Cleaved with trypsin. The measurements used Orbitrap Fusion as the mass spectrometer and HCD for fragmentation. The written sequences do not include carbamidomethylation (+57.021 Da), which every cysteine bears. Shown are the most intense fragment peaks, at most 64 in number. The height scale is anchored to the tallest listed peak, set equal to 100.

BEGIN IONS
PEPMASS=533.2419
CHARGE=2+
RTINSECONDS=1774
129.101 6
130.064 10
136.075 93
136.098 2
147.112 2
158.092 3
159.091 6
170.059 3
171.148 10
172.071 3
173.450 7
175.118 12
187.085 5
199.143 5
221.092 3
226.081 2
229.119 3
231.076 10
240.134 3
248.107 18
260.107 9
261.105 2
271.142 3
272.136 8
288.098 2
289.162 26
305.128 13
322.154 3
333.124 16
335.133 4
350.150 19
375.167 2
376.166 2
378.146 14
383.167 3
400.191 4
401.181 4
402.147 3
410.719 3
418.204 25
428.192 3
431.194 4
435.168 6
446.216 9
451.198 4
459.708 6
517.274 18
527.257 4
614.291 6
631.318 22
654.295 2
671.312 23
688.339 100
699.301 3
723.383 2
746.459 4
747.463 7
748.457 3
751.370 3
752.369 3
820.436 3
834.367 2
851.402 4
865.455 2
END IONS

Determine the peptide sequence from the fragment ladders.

The neutral mass calculated from the precursor m/z 533.2419 and charge 2+ is 1064.469 Da.

y series from the C-terminal end, starting value H2O + H+ (19.018):
y1 175.118: +156.100 = R
y2 289.162: +114.044 = N
y3 418.204: +129.042 = E
y4 517.274: +99.070 = V
y5 631.318: +114.044 = N
y6 688.339: +57.021 = G
y7 851.402: +163.063 = Y
MH+ minus the last y ion: 214.07 = W with the terminal +27.99

b ions read from the N-terminal end; the starting point is a proton (1.007):
b? 378.146: +377.139 = a gap (residues unknown)
b? 435.168: +57.022 = G

Calculated mass 1064.468 Da; matched peptide (+27.99)-WYGNVENR.

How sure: 90%
Fragment matches: 175.12: y1; 289.16: y2; 418.20: y3; 517.27: y4; 631.32: y5; 688.34: y6; 851.40: y7; 378.15: b2; 435.17: b3; 158.09: y1-17; 272.14: y2-17; 400.19: y3-18; 401.18: y3-17; 614.29: y5-17; 671.31: y6-17; 834.37: y7-17; 187.09: a1; 350.15: a2; 172.07: internal-GN; 221.09: internal-YG; 229.12: internal-VE; 271.14: internal-GNV; 335.13: internal-YGN; 136.08: imm. Y; 159.09: imm. W